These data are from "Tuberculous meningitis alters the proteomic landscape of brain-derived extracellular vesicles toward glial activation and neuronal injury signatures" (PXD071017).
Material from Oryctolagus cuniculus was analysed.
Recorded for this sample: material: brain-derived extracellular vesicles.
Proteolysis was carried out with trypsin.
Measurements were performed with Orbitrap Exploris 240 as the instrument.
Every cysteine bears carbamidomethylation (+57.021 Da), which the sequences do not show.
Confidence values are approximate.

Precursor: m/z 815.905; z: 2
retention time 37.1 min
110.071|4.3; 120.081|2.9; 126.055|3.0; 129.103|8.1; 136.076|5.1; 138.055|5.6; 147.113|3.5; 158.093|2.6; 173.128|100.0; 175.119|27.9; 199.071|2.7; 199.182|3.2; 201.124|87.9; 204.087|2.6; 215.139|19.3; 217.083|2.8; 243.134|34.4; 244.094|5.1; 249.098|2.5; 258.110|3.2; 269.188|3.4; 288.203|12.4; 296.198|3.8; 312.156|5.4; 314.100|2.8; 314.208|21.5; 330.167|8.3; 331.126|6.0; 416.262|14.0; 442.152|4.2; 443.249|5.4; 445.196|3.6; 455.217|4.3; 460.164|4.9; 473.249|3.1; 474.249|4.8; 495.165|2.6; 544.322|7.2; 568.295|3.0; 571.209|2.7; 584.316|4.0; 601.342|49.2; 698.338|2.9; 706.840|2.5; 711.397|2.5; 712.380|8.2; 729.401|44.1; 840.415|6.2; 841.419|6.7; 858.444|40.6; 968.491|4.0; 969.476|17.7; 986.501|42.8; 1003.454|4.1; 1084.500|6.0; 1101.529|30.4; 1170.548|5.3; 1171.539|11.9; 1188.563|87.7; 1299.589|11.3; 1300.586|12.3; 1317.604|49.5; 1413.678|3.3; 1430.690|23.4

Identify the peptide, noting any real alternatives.
SILESDQEQGQQLR (99%)

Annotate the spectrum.
158.093 → y(1)-NH3
173.128 → a(2)
175.119 → y(1)
199.071 → internal ES-H2O
201.124 → b(2)
215.139 → internal LE-CO
217.083 → internal ES
243.134 → internal LE
244.094 → internal DQ
258.110 → internal QE
288.203 → y(2)
296.198 → b(3)-H2O
312.156 → internal LES-H2O
314.208 → b(3)
330.167 → internal LES
331.126 → internal SDQ
416.262 → y(3)
443.249 → b(4)
445.196 → internal LESD
544.322 → y(4)
584.316 → y(5)-NH3
601.342 → y(5)
706.840 → y(12)-H2O^2
712.380 → y(6)-NH3
729.401 → y(6)
841.419 → y(7)-NH3
858.444 → y(7)
968.491 → y(8)-H2O
969.476 → y(8)-NH3
986.501 → y(8)
1084.500 → y(9)-NH3
1101.529 → y(9)
1170.548 → y(10)-H2O
1171.539 → y(10)-NH3
1188.563 → y(10)
1299.589 → y(11)-H2O
1300.586 → y(11)-NH3
1317.604 → y(11)
1430.690 → y(12)